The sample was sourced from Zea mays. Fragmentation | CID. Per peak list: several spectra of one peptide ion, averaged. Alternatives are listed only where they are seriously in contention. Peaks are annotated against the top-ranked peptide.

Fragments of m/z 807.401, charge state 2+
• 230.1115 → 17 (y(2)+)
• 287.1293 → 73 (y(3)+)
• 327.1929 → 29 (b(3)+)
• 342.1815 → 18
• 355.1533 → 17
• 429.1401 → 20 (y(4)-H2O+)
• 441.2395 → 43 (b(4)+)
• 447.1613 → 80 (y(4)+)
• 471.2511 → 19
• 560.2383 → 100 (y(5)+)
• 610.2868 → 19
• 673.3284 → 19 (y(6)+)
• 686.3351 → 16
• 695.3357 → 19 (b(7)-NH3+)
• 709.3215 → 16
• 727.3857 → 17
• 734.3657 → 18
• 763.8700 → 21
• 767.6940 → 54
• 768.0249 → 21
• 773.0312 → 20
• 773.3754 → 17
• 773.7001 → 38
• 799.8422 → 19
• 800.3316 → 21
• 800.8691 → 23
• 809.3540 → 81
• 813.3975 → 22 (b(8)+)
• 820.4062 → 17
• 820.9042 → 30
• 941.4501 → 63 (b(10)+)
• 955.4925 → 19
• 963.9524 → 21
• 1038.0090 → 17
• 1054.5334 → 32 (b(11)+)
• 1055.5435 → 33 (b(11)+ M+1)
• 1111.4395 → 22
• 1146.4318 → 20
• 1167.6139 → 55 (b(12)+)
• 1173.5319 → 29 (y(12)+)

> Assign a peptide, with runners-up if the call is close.
NIVNPSSTGAILC(cam)GPN, confident

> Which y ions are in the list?
y2, y3, y4, y5, y6 and y12.